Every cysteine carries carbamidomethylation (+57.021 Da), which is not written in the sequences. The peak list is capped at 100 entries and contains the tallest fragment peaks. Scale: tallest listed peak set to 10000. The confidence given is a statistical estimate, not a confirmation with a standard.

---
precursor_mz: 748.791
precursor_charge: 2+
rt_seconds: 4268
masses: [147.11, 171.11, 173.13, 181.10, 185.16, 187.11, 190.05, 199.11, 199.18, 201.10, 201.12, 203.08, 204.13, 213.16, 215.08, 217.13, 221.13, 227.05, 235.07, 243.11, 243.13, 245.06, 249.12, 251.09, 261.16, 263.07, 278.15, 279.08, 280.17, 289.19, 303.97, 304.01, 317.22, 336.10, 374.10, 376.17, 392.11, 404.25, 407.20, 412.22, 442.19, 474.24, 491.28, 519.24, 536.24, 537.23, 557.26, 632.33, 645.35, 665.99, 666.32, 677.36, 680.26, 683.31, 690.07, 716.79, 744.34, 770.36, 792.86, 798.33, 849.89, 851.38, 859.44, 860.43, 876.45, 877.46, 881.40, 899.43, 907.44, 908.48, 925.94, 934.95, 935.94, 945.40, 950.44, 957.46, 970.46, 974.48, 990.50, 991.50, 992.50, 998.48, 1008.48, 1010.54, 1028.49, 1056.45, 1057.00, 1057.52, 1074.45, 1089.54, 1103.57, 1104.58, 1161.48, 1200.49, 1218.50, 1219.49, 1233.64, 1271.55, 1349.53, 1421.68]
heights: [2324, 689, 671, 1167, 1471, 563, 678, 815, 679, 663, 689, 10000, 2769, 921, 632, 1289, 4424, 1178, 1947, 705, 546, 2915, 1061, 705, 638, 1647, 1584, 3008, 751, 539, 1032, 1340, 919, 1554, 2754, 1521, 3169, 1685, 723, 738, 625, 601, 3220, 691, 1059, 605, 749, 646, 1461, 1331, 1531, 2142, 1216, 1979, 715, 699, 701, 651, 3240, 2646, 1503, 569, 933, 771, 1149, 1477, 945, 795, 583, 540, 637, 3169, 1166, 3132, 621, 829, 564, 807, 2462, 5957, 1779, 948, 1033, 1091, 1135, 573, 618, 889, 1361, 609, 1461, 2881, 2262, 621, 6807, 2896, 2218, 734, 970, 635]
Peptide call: M(ox)MGSEFDFEEMK
Match confidence: medium, 80%
Next best: MM(ox)GSEFDFEEMK - very low, 15%
Species: Bos taurus
Neutral mass: 1495.567 Da
Fragment assignments for the first candidate:
1218.50,y10
945.40,y7
279.08,b2
798.33,y6
147.11,y1
1161.48,y9
683.31,y5
278.15,y2
336.10,b3
1074.45,y8
536.24,y4
1349.53,y11
407.20,y3
251.09,a2
716.79,parent-CH4SO²⁺
215.08,b2-CH4SO
1200.49,y10-H2O

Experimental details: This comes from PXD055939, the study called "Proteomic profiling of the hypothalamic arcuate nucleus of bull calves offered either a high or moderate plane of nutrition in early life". The sample material stems from Bos taurus. Experimental condition: material: hypothalamic arcuate nucleus. Proteolytic enzyme: trypsin. Mass spectrometer Q Exactive HF, fragmentation HCD.